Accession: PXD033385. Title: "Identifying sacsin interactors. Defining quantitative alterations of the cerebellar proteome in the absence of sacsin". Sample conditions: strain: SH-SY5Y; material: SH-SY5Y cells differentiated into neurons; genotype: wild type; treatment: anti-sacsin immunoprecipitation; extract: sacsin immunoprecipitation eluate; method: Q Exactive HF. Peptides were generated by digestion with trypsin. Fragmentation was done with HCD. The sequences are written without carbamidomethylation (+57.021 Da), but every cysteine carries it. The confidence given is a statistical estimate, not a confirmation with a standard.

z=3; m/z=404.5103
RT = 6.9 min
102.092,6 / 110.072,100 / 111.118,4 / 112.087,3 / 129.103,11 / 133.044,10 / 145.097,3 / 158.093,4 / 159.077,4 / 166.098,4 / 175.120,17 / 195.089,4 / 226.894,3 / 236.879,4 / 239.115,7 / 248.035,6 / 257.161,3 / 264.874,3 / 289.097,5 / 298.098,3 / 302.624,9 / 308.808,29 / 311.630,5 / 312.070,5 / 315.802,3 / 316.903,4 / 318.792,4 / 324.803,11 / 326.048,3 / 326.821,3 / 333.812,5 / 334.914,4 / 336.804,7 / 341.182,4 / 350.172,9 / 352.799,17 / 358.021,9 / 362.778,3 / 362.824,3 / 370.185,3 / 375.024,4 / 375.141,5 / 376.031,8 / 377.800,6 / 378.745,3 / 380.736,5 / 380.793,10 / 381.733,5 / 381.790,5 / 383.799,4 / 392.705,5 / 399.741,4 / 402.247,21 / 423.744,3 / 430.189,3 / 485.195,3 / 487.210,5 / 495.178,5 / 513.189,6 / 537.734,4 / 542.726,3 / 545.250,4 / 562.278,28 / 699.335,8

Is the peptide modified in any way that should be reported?
No reportable modification.

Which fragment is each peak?
110.07 immonium H, 112.09 immonium R-NH3, 133.04 immonium C(cam), 158.09 y1-NH3, 159.08 internal TG, 175.12 y1, 239.12 b2, 257.16 y2-NH3, 289.10 internal CGA, 298.10 internal CH, 350.17 y6 2+, 402.25 y4, 430.19 y7 2+, 485.20 a5, 487.21 y9 2+, 495.18 b5-H2O, 513.19 b5, 537.73 y10 2+, 545.25 y5-NH3, 562.28 y5, 699.34 y6

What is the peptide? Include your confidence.
* HTGGCHCGAVR | 99%

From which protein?
Centromere protein V (CENPV, Q7Z7K6, Homo sapiens), residues 148 to 158 (shared; other genes: 3).